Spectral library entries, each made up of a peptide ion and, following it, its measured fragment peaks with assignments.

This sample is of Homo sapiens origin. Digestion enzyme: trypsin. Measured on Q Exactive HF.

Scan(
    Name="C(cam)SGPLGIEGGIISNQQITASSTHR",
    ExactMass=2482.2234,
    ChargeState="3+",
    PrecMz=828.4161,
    peaks=[(110.072, 10, "immonium H"), (129.103, 17), (133.043, 11, "a1"), (136.076, 24), (147.113, 12), (175.120, 19, "y1"), (183.150, 16), (227.364, 10), (228.136, 12, "int GGI"), (233.132, 10), (248.070, 12, "b2"), (268.163, 9, "int GPL"), (305.091, 16, "b3"), (312.177, 11, "y2"), (357.179, 16, "int GIEG"), (371.181, 9, "y7-18^2+"), (441.144, 9), (487.232, 15), (500.260, 11, "y4"), (587.287, 32, "y5"), (658.327, 38, "y6"), (685.331, 13, "b7"), (759.373, 100, "y7"), (800.419, 10), (810.435, 10), (872.457, 51, "y8"), (899.952, 11, "y17^2+"), (928.431, 12, "b10"), (1000.528, 37, "y9"), (1023.488, 9, "b11-18"), (1041.506, 18, "b11"), (1067.587, 13), (1105.496, 11), (1112.525, 10), (1128.567, 11, "y10"), (1277.706, 9), (1329.648, 38, "y12"), (1442.738, 17, "y13"), (1637.893, 9), (1969.008, 13, "y19")]
)
Confidence: very high

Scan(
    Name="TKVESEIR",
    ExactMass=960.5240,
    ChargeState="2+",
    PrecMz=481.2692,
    peaks=[(110.071, 8), (113.796, 3), (129.102, 100), (131.511, 4), (136.076, 10), (147.112, 6), (175.120, 14, "y1"), (185.129, 4), (186.124, 6), (193.110, 4), (201.124, 10), (227.384, 4), (228.802, 3), (230.151, 20, "b2"), (256.166, 5), (288.203, 19, "y2"), (297.120, 13), (329.217, 5, "b3"), (414.726, 5), (430.743, 5, "y7^2+"), (499.270, 5), (504.276, 16, "y4"), (538.217, 5), (607.299, 6), (633.321, 40, "y5"), (732.389, 88, "y6")]
)
Confidence: very high